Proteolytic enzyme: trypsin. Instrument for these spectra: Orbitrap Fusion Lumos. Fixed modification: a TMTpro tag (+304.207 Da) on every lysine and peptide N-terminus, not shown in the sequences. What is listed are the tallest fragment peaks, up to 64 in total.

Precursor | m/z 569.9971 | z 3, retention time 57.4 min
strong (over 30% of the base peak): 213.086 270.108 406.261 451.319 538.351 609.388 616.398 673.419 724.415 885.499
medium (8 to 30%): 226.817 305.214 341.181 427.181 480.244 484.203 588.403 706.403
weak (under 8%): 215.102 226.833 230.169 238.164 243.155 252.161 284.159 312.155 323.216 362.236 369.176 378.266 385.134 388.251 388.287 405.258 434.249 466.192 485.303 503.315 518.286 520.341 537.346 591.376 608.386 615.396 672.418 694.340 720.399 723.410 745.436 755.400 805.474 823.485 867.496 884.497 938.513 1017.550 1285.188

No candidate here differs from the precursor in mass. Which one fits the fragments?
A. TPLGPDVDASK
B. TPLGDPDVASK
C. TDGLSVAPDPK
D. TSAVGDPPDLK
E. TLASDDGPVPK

The answer is A. The matched b and y ions number 12 for A, 10 for B, 2 for C, 2 for D and 2 for E.

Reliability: firm
Labelled peaks: 213.086 [int. PD] | 215.102 [int. DV] | 270.108 [int. GPD] | 305.214 [intact tag] | 312.155 [int. PDV] | 369.176 [int. GPDV] | 378.266 [a1] | 406.261 [b1] | 427.181 [int. PDVD] | 451.319 [y1] | 480.244 [int. PLGPD] | 485.303 [b2-H2O] | 503.315 [b2] | 518.286 [y7^2+] | 520.341 [y2-H2O] | 538.351 [y2] | 588.403 [a3] | 591.376 [y3-H2O] | 609.388 [y3] | 616.398 [b3] | 673.419 [b4] | 706.403 [y4-H2O] | 724.415 [y4] | 805.474 [y5-H2O] | 823.485 [y5] | 867.496 [b6-H2O] | 885.499 [b6] | 938.513 [y6] | 1017.550 [y7-H2O]